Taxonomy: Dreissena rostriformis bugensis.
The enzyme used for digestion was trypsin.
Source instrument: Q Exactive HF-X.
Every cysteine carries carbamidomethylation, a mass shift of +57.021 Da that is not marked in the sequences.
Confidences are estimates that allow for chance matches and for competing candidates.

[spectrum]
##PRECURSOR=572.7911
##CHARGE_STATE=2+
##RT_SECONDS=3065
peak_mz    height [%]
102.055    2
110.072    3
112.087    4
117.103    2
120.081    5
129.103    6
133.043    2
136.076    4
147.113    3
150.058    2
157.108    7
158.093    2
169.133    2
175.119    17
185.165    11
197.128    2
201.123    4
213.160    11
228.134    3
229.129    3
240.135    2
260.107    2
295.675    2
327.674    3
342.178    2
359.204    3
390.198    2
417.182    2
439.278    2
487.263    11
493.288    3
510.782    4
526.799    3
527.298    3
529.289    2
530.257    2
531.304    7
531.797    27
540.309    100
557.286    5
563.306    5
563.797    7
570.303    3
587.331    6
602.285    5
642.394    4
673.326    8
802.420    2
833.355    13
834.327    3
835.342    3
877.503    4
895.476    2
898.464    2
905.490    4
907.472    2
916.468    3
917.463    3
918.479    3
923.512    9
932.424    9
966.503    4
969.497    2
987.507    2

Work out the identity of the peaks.
175.119 -> y1; 833.355 -> y8; 213.160 -> b2; 487.263 -> y5; 185.165 -> a2; 932.424 -> y9; 673.326 -> y7; 157.108 -> y1-H2O; 602.285 -> y6; 112.087 -> imm R-NH3; 359.204 -> y3; 133.043 -> imm C(cam); 158.093 -> y1-NH3; 417.182 -> y8^2+; 342.178 -> y3-NH3

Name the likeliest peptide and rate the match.
VLVCADGAPSR
Certainty: firm

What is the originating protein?
FAD-binding domain-containing protein (DPMN_015641, A0A9D4NE13, Dreissena polymorpha), residues 203 to 213.

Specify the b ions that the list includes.
b2.

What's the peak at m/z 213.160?
The peak at m/z 213.160 comes from b2, that is, the first 2 residues (VL), charge 1+.

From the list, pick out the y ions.
y1, y3, y5, y6, y7, y8 and y9.